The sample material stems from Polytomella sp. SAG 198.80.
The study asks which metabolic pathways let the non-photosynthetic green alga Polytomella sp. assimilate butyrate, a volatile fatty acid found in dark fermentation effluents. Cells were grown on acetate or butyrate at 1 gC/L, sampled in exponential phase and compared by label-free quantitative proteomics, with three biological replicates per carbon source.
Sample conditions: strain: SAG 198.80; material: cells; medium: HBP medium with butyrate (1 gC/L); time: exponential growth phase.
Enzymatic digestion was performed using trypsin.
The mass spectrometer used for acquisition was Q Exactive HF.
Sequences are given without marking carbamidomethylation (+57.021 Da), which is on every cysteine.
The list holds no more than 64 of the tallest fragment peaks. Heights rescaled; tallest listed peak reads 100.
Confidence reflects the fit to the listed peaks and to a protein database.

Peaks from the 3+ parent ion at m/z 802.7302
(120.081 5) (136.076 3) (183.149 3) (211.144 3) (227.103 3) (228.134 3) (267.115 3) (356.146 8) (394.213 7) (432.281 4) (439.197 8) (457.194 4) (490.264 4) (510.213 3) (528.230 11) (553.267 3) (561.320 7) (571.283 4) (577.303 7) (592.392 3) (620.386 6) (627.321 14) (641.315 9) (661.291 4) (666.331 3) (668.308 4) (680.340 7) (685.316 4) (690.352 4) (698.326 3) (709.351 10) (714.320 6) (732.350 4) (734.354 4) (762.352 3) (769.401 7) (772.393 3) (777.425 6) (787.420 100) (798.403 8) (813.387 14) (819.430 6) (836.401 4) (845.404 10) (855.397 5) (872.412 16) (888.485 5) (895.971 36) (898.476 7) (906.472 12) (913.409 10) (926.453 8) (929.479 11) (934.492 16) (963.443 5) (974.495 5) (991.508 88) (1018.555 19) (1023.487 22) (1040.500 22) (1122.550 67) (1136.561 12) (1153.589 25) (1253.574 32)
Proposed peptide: GASGQGLQNLNLMMGFPEETALK
Probability correct: 0.99
Modified residues: none | Monoisotopic mass: 2405.1719 Da | Precursor mass error: -1.3 ppm | Intensity explained: 67% | Bonds covered: 11 of 22 | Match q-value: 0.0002 | Observed mass: 2405.169 Da | Stretches of unproven order: G1-L7, Q8-N9, P17-E18, T20-K23
Peak labels: imm F (120.081), internal PE (227.103), internal NL (228.134), internal PEE (356.146), y7^2 (394.213), y4 (432.281), internal PEET (457.194), internal PEETA (528.230), b7-H2O (553.267), y5 (561.320), b7 (571.283), internal PEETAL (641.315), y13-NH3^2 (732.350), y7-H2O (769.401), y7 (787.420), b9 (813.387), y15-H2O^2 (845.404), a10 (898.476), b10 (926.453), y8 (934.492), y9-NH3 (974.495), y9 (991.508), b11-NH3 (1023.487), b11 (1040.500), y10 (1122.550), b12-NH3 (1136.561), b12 (1153.589), y11 (1253.574)